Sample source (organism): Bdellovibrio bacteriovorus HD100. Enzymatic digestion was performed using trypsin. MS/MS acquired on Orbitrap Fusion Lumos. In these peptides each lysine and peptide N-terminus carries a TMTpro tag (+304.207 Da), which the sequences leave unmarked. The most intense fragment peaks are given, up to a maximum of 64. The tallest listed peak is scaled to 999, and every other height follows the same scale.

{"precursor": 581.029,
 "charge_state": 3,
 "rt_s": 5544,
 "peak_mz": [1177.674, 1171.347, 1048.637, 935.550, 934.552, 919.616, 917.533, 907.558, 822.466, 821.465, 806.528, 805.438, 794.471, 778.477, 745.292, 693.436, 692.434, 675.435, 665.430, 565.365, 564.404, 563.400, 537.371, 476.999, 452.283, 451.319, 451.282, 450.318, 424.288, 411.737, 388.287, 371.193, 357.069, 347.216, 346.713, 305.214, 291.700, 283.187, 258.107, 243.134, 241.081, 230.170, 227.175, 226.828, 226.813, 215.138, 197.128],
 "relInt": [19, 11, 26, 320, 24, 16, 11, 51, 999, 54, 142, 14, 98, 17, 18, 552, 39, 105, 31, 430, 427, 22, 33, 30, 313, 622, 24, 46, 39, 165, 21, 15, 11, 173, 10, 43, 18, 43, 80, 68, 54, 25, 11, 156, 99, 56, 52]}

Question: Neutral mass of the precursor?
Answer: It is 1740.065 Da, since (m/z − 1.00728) × 3 gives that value.

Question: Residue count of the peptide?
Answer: 9 residues long.

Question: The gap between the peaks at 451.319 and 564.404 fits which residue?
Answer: Observed 113.085, residue mass 113.084, matched to leucine or isoleucine (L/I).

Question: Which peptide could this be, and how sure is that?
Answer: FIQELIELK - confident

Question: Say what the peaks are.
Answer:
- 822.466: b4
- 451.319: y1
- 565.365: b2
- 564.404: y2
- 935.550: b5
- 452.283: b1
- 806.528: y4
- 675.435: y3-H2O
- 794.471: a4
- 258.107: int. QE
- 243.134: int. EL
- 215.138: int. EL-CO
- 907.558: a5
- 305.214: tag ion
- 424.288: a1
- 537.371: a2
- 665.430: a3
- 1048.637: b6
- 1177.674: b7
- 919.616: y5
- 371.193: int. IQE
- 805.438: b4-NH3
- 917.533: b5-H2O
- 227.175: int. LI